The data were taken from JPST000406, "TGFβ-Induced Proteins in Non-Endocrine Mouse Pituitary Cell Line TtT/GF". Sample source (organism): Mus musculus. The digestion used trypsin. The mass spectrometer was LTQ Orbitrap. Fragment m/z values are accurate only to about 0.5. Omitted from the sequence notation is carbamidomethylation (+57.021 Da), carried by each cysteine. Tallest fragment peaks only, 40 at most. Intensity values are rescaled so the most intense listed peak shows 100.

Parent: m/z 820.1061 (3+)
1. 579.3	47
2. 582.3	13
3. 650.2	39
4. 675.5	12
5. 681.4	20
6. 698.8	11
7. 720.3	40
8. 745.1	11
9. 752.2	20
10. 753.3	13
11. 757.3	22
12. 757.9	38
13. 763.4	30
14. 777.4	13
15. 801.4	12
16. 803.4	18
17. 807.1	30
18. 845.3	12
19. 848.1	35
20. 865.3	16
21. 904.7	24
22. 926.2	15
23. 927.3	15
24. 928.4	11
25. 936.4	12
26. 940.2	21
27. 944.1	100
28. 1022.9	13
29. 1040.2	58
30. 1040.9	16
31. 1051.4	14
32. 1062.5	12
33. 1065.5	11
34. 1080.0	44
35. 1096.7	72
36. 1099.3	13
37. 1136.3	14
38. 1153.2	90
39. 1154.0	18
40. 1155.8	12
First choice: NAIDDGCVVPGAGAVEVALAEALIK[Label:13C(6)], probability 90%
Mods: a heavy SILAC label on K25
Intensity explained: 45%
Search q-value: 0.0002
From protein: T-complex protein 1 subunit zeta (Cct6a, P80317)
Protein positions: 400-424
Protein's organism: Mus musculus
Residues whose order the peaks leave open: N1-D4, D5-V8, P10-V15, E16-A18, E21-A22, L23-K25
Annotated peaks: {"y5": 579.3, "y6 +A": 650.2, "y7 +L": 763.4, "y10 +EVA": 1062.5, "y16^2": 757.9, "y17^2 +V": 807.1, "y21^2": 1022.9, "b8": 845.3, "b9 +V": 944.1, "b15^2": 698.8, "b22^2": 1040.2, "b9-H2O": 926.2, "b9-NH3": 927.3, "b18^2 or y18-H2O^2": 848.1, "b9-NH3 M+1": 928.4}